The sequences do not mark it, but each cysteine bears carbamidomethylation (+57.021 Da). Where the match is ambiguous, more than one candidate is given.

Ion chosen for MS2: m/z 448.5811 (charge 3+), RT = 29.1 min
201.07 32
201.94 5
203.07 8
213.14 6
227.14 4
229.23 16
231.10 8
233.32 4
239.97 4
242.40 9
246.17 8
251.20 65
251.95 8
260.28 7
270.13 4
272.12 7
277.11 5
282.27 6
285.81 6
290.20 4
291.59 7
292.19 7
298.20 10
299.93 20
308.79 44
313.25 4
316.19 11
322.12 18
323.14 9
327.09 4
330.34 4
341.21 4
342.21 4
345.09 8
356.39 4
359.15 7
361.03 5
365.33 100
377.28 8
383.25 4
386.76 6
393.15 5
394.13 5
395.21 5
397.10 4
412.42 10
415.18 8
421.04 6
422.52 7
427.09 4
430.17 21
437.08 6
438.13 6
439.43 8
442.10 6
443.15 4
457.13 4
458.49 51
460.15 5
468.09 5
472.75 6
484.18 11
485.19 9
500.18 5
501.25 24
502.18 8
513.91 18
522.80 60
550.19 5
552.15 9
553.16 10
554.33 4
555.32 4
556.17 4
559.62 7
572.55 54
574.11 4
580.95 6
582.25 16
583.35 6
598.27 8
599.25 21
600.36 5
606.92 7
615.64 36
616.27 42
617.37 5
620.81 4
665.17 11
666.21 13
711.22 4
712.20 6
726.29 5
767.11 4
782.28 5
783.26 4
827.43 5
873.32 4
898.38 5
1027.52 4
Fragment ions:
y7++ or b7++: 365.33
y11++: 616.27
y5 or b5: 615.64
b2: 242.40
y10++: 552.15
What it could be:
  LKKNMGGLMHSK (0.40)

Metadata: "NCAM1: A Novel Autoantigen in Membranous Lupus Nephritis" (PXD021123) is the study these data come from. The sample was obtained from Homo sapiens. Proteolytic enzyme: trypsin. Recorded on Orbitrap Fusion Lumos. Expect fragment mass errors of up to 0.5 m/z.